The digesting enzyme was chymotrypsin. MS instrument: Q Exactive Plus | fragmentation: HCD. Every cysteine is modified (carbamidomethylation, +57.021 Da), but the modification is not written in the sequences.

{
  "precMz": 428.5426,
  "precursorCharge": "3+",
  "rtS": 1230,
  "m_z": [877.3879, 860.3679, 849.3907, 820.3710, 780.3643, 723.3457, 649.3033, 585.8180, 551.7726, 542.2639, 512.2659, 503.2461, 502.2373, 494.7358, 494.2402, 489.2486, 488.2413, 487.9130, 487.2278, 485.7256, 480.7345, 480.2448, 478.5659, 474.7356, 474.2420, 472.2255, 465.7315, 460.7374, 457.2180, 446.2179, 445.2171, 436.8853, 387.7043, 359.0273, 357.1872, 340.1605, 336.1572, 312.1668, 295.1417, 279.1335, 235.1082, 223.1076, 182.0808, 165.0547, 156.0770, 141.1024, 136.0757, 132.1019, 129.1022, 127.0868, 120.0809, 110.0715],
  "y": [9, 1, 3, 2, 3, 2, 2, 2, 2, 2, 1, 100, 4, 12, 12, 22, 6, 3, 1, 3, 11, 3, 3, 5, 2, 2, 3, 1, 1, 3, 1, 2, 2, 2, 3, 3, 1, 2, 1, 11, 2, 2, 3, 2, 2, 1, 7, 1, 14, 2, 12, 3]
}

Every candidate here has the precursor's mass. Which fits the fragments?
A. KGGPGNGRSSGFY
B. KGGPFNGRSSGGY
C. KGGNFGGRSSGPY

The answer is KGGNFGGRSSGPY, option C. Per candidate, the matched b and y ions number 2 for A, 2 for B and 10 for C.

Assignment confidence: 0.99
Annotated peaks: 120.0809 imm. F; 136.0757 imm. Y; 182.0808 y(1); 279.1335 y(2); 336.1572 y(3); 340.1605 b(4)-NH3; 357.1872 b(4); 387.7043 b(8)^2; 465.7315 b(10)-H2O^2; 474.7356 b(10)^2; 487.2278 b(5)-NH3; 494.2402 b(11)-H2O^2; 494.7358 b(11)-NH3^2; 503.2461 b(11)^2; 551.7726 b(12)^2; 723.3457 y(7); 780.3643 y(8)